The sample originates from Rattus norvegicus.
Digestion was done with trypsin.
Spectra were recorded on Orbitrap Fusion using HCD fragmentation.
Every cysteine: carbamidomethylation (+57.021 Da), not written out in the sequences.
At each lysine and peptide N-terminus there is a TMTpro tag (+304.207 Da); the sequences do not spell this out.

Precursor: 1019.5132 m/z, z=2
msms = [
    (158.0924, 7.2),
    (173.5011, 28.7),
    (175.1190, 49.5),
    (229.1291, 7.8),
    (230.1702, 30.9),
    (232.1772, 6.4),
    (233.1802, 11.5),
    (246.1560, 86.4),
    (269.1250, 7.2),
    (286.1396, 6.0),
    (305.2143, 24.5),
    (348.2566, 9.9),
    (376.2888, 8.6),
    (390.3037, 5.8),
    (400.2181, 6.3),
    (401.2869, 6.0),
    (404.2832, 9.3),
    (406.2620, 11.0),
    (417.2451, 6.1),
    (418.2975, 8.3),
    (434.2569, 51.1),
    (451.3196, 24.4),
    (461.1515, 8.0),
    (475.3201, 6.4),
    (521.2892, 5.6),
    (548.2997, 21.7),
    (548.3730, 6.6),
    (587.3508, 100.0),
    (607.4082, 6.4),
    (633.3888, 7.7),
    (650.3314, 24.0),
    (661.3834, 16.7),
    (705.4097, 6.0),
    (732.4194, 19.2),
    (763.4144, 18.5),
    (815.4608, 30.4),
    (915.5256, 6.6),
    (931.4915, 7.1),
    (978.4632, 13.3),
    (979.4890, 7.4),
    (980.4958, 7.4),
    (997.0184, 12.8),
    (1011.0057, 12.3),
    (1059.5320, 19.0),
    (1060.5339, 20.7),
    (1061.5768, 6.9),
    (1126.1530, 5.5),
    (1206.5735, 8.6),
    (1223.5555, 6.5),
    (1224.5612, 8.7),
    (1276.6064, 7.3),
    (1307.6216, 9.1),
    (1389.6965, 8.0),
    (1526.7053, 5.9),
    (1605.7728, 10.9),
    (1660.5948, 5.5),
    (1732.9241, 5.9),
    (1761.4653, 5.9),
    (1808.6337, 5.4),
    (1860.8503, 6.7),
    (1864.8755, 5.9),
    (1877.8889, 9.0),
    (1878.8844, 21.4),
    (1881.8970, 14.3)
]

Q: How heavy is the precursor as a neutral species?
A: First m/z − 1.00728, then × 2: 2037.012 Da.

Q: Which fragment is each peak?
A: {"y1 +R": 175.12, "y3 +LE": 417.25, "y5 +GI": 587.35, "y7 +ID": 815.46, "y9 +ED": 1059.53, "b1 +E": 434.26, "b2 +S": 521.29, "b3 +E": 650.33, "b4 +I": 763.41, "b6 +TD": 979.49, "b8 +ED": 1223.56, "y1-NH3": 158.09, "y3-NH3": 400.22, "a1": 406.26, "p-NH3 2+": 1011.01, "int(IDG)": 286.14, "int(TDED)": 461.15, "intact tag": 305.21, "b6 13C": 980.50, "y9 13C": 1060.53, "b8 13C": 1224.56}

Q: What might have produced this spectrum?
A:
* ESEITDEDIDGILER [secure, 99%]

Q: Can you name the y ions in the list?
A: y1, y3, y5, y7 and y9.

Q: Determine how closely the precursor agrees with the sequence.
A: The calculated m/z equals 1019.5110; accordingly, the error equals +2.2 ppm.

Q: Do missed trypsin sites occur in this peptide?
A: None present.

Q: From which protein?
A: SWI/SNF related, matrix associated, actin dependent regulator of chromatin, subfamily a, member 5 (Smarca5, A0A8I5ZQQ5), residues 665 to 679.